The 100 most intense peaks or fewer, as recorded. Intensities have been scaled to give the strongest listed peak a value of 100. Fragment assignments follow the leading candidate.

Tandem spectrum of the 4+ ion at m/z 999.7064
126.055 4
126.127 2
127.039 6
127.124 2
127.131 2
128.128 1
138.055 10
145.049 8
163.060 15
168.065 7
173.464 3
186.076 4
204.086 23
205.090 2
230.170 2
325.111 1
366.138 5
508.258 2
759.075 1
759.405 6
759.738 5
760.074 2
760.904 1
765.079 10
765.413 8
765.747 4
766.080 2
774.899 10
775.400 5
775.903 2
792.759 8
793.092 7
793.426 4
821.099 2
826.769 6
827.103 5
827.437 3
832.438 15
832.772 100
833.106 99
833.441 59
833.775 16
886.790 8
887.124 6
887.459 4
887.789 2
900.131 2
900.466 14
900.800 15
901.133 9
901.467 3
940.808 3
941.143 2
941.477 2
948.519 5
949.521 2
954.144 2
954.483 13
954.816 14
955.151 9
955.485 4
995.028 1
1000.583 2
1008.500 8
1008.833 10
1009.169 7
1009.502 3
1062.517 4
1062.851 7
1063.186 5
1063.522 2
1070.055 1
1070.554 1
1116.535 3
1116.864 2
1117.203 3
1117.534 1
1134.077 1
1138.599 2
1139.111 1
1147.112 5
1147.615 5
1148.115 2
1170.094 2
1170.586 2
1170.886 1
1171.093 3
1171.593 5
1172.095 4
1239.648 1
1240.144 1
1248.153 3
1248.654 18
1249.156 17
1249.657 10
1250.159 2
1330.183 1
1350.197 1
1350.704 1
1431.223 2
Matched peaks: 508.258 (b2+ +(+229.16)-YD), 774.899 (b10++), 138.055 (oxonium HexNAc fragment), 168.065 (oxonium HexNAc-2H2O), 186.076 (oxonium HexNAc-H2O), 204.086 (oxonium HexNAc), 366.138 (oxonium HexHexNAc), 765.079 (Y0+++), 832.772 (Y1+++), 900.466 (Y2+++), 954.483 (Y3+++), 1008.500 (Y4+++), 1062.517 (Y5+++), 1147.112 (Y0++), 1248.654 (Y1++), 1350.197 (Y2++), 1431.223 (Y3++), 230.170 (tag ion), 126.127 (reporter), 127.124 (reporter), 127.131 (reporter), 128.128 (reporter), 205.090 (oxonium HexNAc isotope), 765.413 (Y0+++ isotope), 765.747 (Y0+++ 2nd isotope), 766.080 (Y0+++ 3rd isotope), 775.400 (b10++ isotope), 775.903 (b10++ 2nd isotope), 833.106 (Y1+++ isotope), 833.441 (Y1+++ 2nd isotope), 833.775 (Y1+++ 3rd isotope), 900.800 (Y2+++ isotope), 901.133 (Y2+++ 2nd isotope), 901.467 (Y2+++ 3rd isotope), 954.816 (Y3+++ isotope), 955.151 (Y3+++ 2nd isotope), 955.485 (Y3+++ 3rd isotope), 1008.833 (Y4+++ isotope), 1009.169 (Y4+++ 2nd isotope), 1009.502 (Y4+++ 3rd isotope), 1062.851 (Y5+++ isotope), 1063.186 (Y5+++ 2nd isotope), 1063.522 (Y5+++ 3rd isotope), 1147.615 (Y0++ isotope), 1148.115 (Y0++ 2nd isotope), 1249.156 (Y1++ isotope), 1249.657 (Y1++ 2nd isotope), 1250.159 (Y1++ 3rd isotope), 1350.704 (Y2++ isotope)
Possible peptides:
- (+229.16)-YDSSASSTYK(+229.16)PN(+1702.58)GTK(+229.16) (prob. 0.90)
Modified residues: a TMT 6/10/11-plex tag on the N-terminus, a TMT 6/10/11-plex tag on K10, an N-glycan of composition HexNAc2Hex8 on N12 and a TMT 6/10/11-plex tag on K15; Formula: C156[13C]12H270N23[15N]3O83; Monoisotopic mass: 3994.8020 Da; Bond coverage: 2 of 14; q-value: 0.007; Stretches of unproven order: Y1-D2, S3-K10, P11-K15

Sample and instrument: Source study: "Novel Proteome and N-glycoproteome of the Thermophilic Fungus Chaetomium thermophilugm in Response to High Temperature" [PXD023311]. Sample species: Thermochaetoides thermophila. Sample details: strain: CGMCC 3.17990; material: mycelium; medium: CCM medium; time: 3 days growth; temperature: 30, 50 and 55 °C mixed in one TMT set; fraction: 9. Proteolytic enzyme: trypsin. MS/MS on Q Exactive Plus, fragmentation by HCD.